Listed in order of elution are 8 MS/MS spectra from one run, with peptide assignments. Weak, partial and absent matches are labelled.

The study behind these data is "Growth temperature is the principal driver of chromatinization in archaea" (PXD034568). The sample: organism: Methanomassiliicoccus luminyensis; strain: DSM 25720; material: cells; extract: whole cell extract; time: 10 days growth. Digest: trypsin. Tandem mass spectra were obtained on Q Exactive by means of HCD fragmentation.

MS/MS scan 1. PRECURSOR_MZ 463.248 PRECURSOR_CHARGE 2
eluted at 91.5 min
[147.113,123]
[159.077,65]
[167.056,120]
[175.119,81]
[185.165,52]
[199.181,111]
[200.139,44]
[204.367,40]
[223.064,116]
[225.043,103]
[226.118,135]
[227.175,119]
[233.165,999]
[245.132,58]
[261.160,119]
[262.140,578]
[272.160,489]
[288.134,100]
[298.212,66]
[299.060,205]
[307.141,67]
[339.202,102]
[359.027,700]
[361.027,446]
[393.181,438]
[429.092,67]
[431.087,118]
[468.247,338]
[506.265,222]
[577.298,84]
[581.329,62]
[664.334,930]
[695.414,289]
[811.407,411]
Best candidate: LFSALMDK picked at isotope +1 (prob. 99%)
Modified residues: none | Monoisotopic mass: 923.4786 Da | Backbone bonds with an ion: 7 of 7
Peak annotations: 147.113: y1, 159.077: SA internal, 233.165: a2, 245.132: LM internal, 261.160: b2, 262.140: y2, 272.160: SAL internal, 393.181: y3, 506.265: y4, 577.298: y5, 664.334: y6, 811.407: y7

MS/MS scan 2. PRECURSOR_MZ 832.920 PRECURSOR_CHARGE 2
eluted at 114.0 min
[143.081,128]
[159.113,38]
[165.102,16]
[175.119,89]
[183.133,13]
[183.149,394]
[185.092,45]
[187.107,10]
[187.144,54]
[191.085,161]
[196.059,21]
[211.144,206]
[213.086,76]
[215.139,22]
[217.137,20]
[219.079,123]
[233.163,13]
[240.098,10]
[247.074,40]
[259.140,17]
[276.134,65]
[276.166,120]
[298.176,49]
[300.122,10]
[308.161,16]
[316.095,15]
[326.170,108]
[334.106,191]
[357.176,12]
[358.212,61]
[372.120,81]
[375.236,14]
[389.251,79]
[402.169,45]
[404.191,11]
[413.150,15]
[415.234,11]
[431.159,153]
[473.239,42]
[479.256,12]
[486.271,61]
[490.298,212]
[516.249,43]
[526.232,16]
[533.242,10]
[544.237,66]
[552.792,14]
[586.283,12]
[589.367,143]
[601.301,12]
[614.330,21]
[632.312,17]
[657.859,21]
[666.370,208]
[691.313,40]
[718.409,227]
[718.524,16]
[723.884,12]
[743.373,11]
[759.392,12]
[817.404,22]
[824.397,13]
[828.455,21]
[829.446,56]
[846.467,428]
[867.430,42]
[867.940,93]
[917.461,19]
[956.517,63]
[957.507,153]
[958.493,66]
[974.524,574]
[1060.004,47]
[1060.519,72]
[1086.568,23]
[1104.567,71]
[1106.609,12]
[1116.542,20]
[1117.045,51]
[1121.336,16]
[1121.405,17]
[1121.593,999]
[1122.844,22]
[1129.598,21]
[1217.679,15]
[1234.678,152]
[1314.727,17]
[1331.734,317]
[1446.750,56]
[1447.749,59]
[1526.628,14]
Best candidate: M[Oxidation]DALIKEMEPITTR picked at isotope +1 (prob. 35%)
Peak annotations: 175.119: y1, 259.140: y2-17, 276.166: y2, 316.095: b3-18, 334.106: b3, 490.298: y4, 552.792: y9^2, 817.404: b7, 1086.568: y9-18, 1104.567: y9

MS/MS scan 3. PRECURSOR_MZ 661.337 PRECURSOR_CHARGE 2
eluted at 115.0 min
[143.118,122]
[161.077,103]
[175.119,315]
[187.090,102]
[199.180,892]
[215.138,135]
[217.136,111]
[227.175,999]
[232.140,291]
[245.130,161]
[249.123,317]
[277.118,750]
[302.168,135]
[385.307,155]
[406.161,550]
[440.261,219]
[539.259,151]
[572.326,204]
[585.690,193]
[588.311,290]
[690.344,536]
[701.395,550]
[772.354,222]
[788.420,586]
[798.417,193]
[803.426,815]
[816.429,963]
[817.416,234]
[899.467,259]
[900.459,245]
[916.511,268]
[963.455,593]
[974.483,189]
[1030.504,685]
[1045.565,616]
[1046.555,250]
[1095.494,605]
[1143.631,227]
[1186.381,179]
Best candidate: LLMM[Oxidation]DLNEIGR picked at isotope +1 (prob. 99%)
Modified residues: oxidation on M4 | Monoisotopic mass: 1319.6577 Da | Backbone bonds with an ion: 7 of 10
Peak annotations: 175.119: y1, 199.180: a2, 227.175: b2, 232.140: y2, 588.311: y5, 701.395: y6, 798.417: y7-18, 816.429: y7, 963.455: y8, 1030.504: y9-64

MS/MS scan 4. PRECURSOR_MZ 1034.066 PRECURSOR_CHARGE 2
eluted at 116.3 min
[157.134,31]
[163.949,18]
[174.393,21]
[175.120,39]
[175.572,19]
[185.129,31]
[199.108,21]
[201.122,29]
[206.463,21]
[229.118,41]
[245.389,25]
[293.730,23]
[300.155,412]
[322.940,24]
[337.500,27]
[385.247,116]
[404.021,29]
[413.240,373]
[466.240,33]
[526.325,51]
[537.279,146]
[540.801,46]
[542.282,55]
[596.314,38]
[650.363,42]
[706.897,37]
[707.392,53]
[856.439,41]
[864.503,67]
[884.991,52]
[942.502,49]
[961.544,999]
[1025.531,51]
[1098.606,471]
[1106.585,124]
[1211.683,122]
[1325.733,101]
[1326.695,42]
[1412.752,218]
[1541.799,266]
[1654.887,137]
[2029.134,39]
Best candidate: no reliable match

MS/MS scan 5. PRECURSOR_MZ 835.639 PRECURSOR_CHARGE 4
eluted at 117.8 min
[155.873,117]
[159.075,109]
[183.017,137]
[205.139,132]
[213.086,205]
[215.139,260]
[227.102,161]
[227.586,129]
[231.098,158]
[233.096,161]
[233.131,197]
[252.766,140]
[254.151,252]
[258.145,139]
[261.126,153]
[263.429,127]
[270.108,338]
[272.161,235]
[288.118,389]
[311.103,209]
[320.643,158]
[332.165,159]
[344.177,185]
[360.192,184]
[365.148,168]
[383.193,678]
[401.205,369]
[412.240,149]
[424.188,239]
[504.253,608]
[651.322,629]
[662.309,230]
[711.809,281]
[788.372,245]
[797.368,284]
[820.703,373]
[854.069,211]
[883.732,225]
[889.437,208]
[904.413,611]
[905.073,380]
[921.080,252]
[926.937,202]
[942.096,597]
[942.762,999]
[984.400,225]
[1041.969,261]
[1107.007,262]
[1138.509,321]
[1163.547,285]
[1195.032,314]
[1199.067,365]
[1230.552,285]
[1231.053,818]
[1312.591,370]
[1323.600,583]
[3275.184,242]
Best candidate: LGTEINSYALEMYERYPAAM[Oxidation]ETHFGGSQR picked at isotope +2 (prob. 75%); LGTEINSYALEM[Oxidation]YERYPAAMETHFGGSQR picked at isotope +2 (prob. 10%)
The site of the modification is ambiguous.
Peak annotations under the best match: 254.151: b3-18, 270.108: GTE-18 internal, 272.161: b3, 288.118: GTE internal, 365.148: NSY internal, 383.193: b4-18, 401.205: b4, 504.253: y5, 651.322: y6, 788.372: y7, 820.703: y21^3, 889.437: y8, 926.937: y16^2, 942.096: y24^3, 1138.509: y19^2, 1195.032: y20^2, 1230.552: y21^2, 1231.053: y21^2 iso1

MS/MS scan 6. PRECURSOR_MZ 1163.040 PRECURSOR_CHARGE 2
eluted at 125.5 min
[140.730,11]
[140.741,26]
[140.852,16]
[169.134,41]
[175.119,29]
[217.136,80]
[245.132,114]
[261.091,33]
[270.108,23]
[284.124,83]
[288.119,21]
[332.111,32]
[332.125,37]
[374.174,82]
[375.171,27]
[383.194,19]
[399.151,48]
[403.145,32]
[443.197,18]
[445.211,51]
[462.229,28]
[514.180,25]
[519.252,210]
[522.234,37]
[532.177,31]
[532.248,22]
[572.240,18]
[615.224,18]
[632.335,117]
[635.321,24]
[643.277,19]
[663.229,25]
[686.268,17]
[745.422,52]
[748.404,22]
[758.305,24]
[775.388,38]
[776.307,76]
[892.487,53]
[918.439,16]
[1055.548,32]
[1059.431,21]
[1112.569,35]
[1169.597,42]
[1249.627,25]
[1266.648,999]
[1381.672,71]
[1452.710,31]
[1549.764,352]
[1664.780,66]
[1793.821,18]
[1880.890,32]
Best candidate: LMEAGED[Methyl]PSDPGGYFLIGGTER (prob. 55%); LMEAGE[Methyl]DPSDPGGYFLIGGTER (prob. 30%)
The site of the modification is ambiguous.
Peak annotations under the best match: 175.119: y1, 217.136: a2, 245.132: b2, 261.091: ME internal, 270.108: DPG internal, 288.119: GTE internal, 332.125: MEA internal, 374.174: b3, 445.211: b4, 462.229: y4, 519.252: y5, 522.234: PGGYF internal, 632.335: y6, 635.321: PGGYFL internal, 745.422: y7, 892.487: y8, 1055.548: y9, 1059.431: b10, 1112.569: y10, 1169.597: y11, 1249.627: y12-17, 1266.648: y12, 1381.672: y13

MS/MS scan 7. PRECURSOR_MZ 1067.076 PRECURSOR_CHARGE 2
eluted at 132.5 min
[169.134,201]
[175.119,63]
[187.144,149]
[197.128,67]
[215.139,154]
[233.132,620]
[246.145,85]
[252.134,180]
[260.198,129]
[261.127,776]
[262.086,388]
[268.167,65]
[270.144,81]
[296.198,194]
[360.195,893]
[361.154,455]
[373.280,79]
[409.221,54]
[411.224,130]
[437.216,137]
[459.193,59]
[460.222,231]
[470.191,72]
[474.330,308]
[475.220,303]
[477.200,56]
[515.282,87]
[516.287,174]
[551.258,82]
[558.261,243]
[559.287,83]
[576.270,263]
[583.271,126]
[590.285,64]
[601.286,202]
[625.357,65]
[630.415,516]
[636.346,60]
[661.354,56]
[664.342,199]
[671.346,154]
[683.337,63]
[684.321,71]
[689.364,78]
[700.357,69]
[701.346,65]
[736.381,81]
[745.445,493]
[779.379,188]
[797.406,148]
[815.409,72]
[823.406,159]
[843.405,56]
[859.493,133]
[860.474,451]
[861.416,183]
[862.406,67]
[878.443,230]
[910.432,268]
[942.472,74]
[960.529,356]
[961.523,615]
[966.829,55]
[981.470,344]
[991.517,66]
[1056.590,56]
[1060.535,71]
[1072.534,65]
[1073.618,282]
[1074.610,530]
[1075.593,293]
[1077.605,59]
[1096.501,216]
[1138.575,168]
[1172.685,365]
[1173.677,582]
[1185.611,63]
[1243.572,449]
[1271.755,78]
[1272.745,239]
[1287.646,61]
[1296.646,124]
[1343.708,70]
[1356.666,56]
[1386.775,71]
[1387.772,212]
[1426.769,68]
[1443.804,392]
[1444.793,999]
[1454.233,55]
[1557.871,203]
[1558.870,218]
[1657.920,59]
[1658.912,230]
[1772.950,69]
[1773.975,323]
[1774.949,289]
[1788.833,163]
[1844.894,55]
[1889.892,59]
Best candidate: M[Oxidation]LVDSLGDIVITN[Deamidated]DGVTILK (prob. 95%)
Modified residues: oxidation on M1 and deamidation on N13 | Monoisotopic mass: 2132.1286 Da | Backbone bonds with an ion: 12 of 19
Peak annotations: 197.128: b2-64, 233.132: a2, 260.198: y2, 261.127: b2, 296.198: b3-64, 360.195: b3, 373.280: y3, 411.224: b4-64, 474.330: y4, 475.220: b4, 630.415: y6, 745.445: y7, 860.474: y8, 942.472: b9-18, 961.523: y9, 1056.590: y10-18, 1074.610: y10, 1173.677: y11, 1658.912: y16, 1773.975: y17

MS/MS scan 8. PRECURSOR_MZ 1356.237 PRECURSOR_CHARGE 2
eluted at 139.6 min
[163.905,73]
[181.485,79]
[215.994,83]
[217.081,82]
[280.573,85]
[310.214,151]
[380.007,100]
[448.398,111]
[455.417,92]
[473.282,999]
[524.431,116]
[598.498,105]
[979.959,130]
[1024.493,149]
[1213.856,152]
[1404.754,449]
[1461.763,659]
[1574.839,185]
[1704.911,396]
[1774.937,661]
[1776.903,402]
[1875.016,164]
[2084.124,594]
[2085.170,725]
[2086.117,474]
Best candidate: VIDTAQPLVAELGPGLLSSVYDGIQR (prob. 90%)
Modified residues: none | Monoisotopic mass: 2710.4541 Da | Backbone bonds with an ion: 7 of 25
Peak annotations: 217.081: DT internal, 473.282: y4, 1024.493: y9, 1404.754: b14, 1461.763: y14, 1574.839: y15, 1774.937: y17, 2084.124: y20